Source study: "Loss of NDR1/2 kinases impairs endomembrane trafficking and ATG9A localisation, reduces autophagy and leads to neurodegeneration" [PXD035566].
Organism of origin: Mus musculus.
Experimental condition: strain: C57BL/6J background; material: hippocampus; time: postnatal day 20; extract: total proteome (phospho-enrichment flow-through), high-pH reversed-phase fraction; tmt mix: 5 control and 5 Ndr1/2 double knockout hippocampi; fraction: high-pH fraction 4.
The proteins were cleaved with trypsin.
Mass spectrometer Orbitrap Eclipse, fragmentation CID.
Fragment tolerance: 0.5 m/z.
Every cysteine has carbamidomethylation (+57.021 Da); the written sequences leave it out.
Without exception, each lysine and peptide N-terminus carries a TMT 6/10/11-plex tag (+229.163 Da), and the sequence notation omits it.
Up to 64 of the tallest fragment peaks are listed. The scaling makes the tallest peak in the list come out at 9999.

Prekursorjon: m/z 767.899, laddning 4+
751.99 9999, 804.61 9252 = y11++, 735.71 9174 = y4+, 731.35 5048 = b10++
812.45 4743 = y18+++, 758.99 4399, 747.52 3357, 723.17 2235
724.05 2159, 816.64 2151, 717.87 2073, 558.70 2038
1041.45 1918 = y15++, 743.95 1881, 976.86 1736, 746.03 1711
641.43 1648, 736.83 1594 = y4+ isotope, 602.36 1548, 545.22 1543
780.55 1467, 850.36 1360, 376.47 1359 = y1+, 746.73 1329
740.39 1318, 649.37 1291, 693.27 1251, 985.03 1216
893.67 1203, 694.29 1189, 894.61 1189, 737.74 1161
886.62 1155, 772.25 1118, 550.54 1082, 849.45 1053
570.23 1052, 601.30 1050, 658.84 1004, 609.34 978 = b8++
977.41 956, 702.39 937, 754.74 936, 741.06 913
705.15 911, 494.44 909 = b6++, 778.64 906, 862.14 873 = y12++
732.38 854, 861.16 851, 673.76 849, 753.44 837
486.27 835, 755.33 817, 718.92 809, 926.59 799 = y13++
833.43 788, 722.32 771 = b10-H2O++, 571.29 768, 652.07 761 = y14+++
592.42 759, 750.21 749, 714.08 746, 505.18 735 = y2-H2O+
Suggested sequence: YQLSIH[Oxidation]ETEDPNDNRYLLVM[Oxidation]K
Est. probability: 40%
Runners-up: other 60%
Neutral mass: 3067.567 Da